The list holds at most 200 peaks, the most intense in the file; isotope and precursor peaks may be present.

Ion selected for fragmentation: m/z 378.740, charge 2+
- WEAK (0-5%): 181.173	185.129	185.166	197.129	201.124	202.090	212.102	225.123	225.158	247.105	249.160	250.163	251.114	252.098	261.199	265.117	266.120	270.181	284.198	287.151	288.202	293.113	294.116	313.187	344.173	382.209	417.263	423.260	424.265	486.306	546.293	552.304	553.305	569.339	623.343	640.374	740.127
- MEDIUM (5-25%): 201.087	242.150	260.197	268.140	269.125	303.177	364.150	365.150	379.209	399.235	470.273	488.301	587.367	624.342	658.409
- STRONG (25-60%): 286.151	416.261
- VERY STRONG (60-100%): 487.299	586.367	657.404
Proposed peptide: VAVALQR
Confidence in the match: 99%
Chemical formula: C33H61N11O9
Monoisotopic mass: 755.4654 Da
Matched intensity: 75%
Backbone bonds with an ion: 5 of 6
From protein: Voltage-dependent anion-selective channel (LMXM_02_0460, E9AJK8)
Protein positions: 106-112
Organism: Leishmania mexicana
Stretches of unproven order: Q6-R7
Fragment matches:
185.129 → internal-AL
242.150 → internal-LQ
270.181 → b3+
284.198 → internal-VAL
286.151 → y2-NH3+
303.177 → y2+
313.187 → internal-ALQ
399.235 → y3-NH3+
416.261 → y3+
417.263 → y3+ 13C
470.273 → y4-NH3+
487.299 → y4+
488.301 → y4+ 13C
569.339 → y5-NH3+
586.367 → y5+
587.367 → y5+ 13C
640.374 → y6-NH3+
657.404 → y6+
658.409 → y6+ 13C

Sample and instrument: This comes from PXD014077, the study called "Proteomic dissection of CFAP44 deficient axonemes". The sample was sourced from Leishmania mexicana MHOM/GT/2001/U1103. Conditions of this sample: strain: MHOM/GT/2001/U1103 Cas9 T7; material: flagellar skeletons (axonemes) of promastigotes; genotype: parental (Cas9 T7); extract: detergent- and salt-insoluble flagellar skeleton fraction. Enzyme used for proteolysis: trypsin. Instrument used: Q Exactive. Fragmentation used: HCD.